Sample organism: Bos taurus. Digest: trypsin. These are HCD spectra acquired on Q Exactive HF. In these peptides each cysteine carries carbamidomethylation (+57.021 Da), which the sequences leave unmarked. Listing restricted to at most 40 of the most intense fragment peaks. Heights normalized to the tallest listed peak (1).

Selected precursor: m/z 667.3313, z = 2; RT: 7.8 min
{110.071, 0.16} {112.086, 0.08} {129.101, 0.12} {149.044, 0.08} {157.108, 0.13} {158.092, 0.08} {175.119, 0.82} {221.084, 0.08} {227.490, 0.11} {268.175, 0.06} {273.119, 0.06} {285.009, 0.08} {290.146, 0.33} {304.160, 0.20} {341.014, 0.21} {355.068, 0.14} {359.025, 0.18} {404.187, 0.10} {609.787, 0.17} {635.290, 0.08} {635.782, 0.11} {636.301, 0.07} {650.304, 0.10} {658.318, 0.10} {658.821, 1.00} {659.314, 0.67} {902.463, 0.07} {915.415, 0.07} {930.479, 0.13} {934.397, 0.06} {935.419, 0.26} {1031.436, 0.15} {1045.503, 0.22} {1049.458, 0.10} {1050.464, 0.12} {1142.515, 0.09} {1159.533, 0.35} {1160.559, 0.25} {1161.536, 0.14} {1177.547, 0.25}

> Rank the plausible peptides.
RKNPAAYENDR (firm)

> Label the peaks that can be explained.
- 112.086: imm. R-NH3
- 157.108: y1-H2O
- 158.092: y1-NH3
- 175.119: y1
- 268.175: b2-NH3
- 273.119: y2-NH3
- 290.146: y2
- 404.187: y3
- 658.318: parent-H2O^2+
- 658.821: parent-NH3^2+
- 930.479: b8
- 935.419: y8
- 1031.436: y9-H2O
- 1049.458: y9
- 1050.464: y9 iso1
- 1142.515: b10-NH3
- 1159.533: b10
- 1177.547: y10

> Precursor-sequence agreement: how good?
The mass error is -4.1 ppm, as the calculated m/z is 667.3340.

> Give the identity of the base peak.
m/z 658.821: parent-NH3^2+, the whole peptide after loss of ammonia.

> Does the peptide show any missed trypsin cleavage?
No cut occurred after R1 and K2, so the count is 2.

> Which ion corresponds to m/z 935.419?
m/z 935.419 represents y8, namely the last 8 residues (PAAYENDR), charge 1+.